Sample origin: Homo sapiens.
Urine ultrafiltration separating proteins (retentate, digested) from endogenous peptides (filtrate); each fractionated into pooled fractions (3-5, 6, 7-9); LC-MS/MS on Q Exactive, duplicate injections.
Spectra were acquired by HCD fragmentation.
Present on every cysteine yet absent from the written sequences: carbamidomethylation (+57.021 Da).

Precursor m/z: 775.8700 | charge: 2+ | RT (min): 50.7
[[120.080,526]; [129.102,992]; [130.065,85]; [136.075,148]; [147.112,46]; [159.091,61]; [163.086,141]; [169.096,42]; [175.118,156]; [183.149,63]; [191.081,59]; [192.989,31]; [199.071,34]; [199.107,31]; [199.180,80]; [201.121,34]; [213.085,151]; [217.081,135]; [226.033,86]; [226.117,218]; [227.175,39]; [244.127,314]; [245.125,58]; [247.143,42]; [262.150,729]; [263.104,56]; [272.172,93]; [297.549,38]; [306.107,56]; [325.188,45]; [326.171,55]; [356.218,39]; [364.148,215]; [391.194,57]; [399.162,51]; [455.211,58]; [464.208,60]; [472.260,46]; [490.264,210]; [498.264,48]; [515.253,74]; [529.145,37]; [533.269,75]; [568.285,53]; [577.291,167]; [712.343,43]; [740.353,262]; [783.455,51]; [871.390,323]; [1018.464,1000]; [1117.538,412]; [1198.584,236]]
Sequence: [Carbamyl]-FDKVFMYLSDSR [99%]
Elemental formula: C70H103N17O21S | Monoisotopic mass: 1549.7235 Da | Precursor mass error: +1.2 ppm | Source protein: Uromodulin (UMOD, P07911) | Protein's organism: Homo sapiens | Neutral mass: 1549.725 Da | Order taken from the database: S9-D10
Marked peaks: 175.118 y1, 262.150 y2, 464.208 y4, 577.291 y5, 740.353 y6, 871.390 y7, 1018.464 y8, 1117.538 y9, 191.081 b1, 306.107 b2, 533.269 b4, 245.125 y2-NH3, 515.253 b4-H2O, 163.086 a1, 201.121 internal-LS, 244.127 internal-DK, 247.143 internal-VF, 490.264 internal-DKVF, 120.080 F immonium, 136.075 Y immonium